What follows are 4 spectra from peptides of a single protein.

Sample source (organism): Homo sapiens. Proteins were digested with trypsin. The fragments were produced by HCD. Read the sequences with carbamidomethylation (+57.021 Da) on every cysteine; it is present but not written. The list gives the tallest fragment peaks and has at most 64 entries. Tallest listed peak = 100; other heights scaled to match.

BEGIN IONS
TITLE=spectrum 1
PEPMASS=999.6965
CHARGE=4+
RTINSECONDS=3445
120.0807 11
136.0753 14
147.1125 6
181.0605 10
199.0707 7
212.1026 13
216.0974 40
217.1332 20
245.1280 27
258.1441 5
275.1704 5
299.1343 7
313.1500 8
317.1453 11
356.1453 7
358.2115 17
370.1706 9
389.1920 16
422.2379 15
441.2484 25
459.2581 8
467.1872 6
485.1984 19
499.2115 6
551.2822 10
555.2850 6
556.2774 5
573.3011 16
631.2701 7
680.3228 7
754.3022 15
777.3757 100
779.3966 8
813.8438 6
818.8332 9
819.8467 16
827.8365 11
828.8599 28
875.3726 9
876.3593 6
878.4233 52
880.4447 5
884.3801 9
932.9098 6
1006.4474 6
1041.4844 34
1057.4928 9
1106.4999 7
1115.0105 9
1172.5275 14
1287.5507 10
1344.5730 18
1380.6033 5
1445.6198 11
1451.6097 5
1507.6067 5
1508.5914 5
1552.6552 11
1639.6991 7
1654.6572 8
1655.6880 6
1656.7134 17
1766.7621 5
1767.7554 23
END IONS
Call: SQTAEYMQ(deam)SHVEDFLPFLTNPNTGDMYTPEEFQK
Assignment confidence: 99%
Assignments: 120.0807 imm. F | 136.0753 imm. Y | 147.1125 y1 | 199.0707 b2-NH3 | 212.1026 int NP | 216.0974 b2 | 217.1332 int PF-CO | 245.1280 int PF | 258.1441 y2-NH3 | 275.1704 y2 | 299.1343 b3-H2O | 313.1500 int TNP | 317.1453 b3 | 356.1453 int PEE | 358.2115 int FLP | 370.1706 b4-H2O | 389.1920 y6^2 | 422.2379 y3 | 459.2581 int PFLT | 485.1984 int PNTGD | 499.2115 b5-H2O | 551.2822 y4 | 573.3011 int PFLTN | 631.2701 int PEEFQ | 680.3228 y5 | 754.3022 b13^2 | 777.3757 y6 | 818.8332 b14-H2O^2 | 827.8365 b14^2 | 828.8599 y14^2 | 875.3726 b15-H2O^2 | 878.4233 y7 | 884.3801 b15^2 | 932.9098 b16^2 | 1006.4474 b17^2 | 1041.4844 y8 | 1106.4999 y19-NH3^2 | 1115.0105 y19^2 | 1172.5275 y9 | 1287.5507 y10 | 1344.5730 y11 | 1445.6198 y12 | 1507.6067 b13 | 1639.6991 y14-NH3 | 1654.6572 b14 | 1656.7134 y14 | 1767.7554 b15

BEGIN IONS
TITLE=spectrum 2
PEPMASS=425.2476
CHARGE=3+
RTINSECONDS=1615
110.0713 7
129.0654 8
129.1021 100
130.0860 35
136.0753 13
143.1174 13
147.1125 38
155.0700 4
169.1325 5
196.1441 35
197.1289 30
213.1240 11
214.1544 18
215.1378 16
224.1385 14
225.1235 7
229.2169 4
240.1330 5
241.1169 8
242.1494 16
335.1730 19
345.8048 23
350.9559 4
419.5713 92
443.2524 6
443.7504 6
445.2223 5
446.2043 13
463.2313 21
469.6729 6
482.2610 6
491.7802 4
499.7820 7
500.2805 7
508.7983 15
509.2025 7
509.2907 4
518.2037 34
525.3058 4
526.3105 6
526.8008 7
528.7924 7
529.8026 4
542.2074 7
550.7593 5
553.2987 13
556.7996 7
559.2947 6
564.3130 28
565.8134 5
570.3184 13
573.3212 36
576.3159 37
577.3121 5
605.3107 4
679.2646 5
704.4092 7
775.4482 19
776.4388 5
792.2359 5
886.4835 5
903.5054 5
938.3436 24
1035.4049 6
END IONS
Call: KELQAKIQGMK
Assignment confidence: 99%
Assignments: 129.1021 y1-H2O | 130.0860 y1-NH3 | 147.1125 y1 | 214.1544 int LQ-CO | 240.1330 b2-H2O | 241.1169 b2-NH3 | 242.1494 int LQ | 335.1730 y3 | 419.5713 p-NH3^3 | 445.2223 y4-H2O | 446.2043 y4-NH3 | 463.2313 y4 | 482.2610 b4-NH3 | 500.2805 y9-NH3^2 | 508.7983 y9^2 | 553.2987 b5-NH3 | 559.2947 y5-NH3 | 564.3130 b10^2 | 570.3184 b5 | 573.3212 y10^2 | 576.3159 y5 | 704.4092 y6 | 775.4482 y7 | 886.4835 y8-NH3 | 903.5054 y8

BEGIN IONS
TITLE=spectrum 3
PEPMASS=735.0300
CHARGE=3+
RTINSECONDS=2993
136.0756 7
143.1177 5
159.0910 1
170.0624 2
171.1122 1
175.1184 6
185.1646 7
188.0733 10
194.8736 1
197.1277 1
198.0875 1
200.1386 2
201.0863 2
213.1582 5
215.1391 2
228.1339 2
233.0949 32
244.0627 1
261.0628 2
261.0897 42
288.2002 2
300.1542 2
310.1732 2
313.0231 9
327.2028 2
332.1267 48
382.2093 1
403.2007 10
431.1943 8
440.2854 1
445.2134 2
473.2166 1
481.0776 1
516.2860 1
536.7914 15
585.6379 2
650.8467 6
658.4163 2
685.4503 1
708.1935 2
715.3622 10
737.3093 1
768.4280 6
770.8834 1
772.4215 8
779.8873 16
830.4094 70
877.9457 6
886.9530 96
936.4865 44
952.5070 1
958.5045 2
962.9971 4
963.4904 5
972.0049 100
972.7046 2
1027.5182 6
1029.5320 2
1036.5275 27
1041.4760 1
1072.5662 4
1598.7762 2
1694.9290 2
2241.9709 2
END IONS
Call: MEAVLTEELDEEEQLLRR
Assignment confidence: 90%
Assignments: 143.1177 int AV-CO | 171.1122 int AV | 175.1184 y1 | 185.1646 int VL-CO | 197.1277 int LT-H2O | 201.0863 int EA | 213.1582 int VL | 215.1391 int LT | 233.0949 a2 | 261.0897 b2 | 300.1542 int EAV | 332.1267 b3 | 403.2007 a4 | 431.1943 b4 | 536.7914 y8^2 | 650.8467 y10^2 | 685.4503 y5 | 715.3622 y11^2 | 770.8834 y12-H2O^2 | 779.8873 y12^2 | 830.4094 y13^2 | 877.9457 y14-H2O^2 | 886.9530 y14^2 | 936.4865 y15^2 | 962.9971 y16-H2O^2 | 963.4904 y16-NH3^2 | 972.0049 y16^2 | 1027.5182 y17-H2O^2 | 1036.5275 y17^2 | 1072.5662 y8

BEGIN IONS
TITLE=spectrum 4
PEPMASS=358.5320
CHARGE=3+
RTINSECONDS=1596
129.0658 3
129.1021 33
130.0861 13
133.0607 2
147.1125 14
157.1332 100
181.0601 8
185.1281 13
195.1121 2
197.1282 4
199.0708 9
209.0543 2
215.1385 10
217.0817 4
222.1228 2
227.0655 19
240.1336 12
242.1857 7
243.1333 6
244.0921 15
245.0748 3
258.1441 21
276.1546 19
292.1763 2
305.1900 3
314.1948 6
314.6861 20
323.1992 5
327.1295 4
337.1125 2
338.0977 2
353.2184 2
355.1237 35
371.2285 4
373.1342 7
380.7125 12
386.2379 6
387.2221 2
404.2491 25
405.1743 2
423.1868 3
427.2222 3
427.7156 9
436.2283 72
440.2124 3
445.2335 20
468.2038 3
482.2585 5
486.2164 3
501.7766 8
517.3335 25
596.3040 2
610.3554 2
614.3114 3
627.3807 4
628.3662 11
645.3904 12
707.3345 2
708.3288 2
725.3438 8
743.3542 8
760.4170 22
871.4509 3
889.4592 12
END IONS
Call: AIEDQLKEK
Assignment confidence: 99%
Assignments: 129.1021 y1-H2O | 130.0861 y1-NH3 | 147.1125 y1 | 157.1332 a2 | 185.1281 b2 | 215.1385 int IE-CO | 217.0817 int ED-CO | 227.0655 int ED-H2O | 242.1857 int LK | 243.1333 int IE | 244.0921 int DQ | 245.0748 int ED | 258.1441 y2-H2O | 276.1546 y2 | 314.1948 y5-H2O^2 | 314.6861 y5-NH3^2 | 323.1992 y5^2 | 353.2184 int LKE-H2O | 355.1237 int EDQ-H2O | 371.2285 int LKE | 373.1342 int EDQ | 380.7125 y6^2 | 386.2379 y3-H2O | 387.2221 y3-NH3 | 404.2491 y3 | 436.2283 y7-H2O^2 | 445.2335 y7^2 | 486.2164 int IEDQ | 501.7766 y8^2 | 517.3335 y4 | 627.3807 y5-H2O | 628.3662 y5-NH3 | 645.3904 y5 | 760.4170 y6 | 871.4509 y7-H2O | 889.4592 y7

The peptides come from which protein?
Deubiquitinase OTUD6B (OTUD6B, Q8N6M0).

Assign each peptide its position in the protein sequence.
MEAVLTEELDEEEQLLRR (1-18), KELQAKIQGMK (24-34), AIEDQLKEK (162-170), SQTAEYMQSHVEDFLPFLTNPNTGDMYTPEEFQK (181-214).

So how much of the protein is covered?
72 of 293 residues; coverage 25%.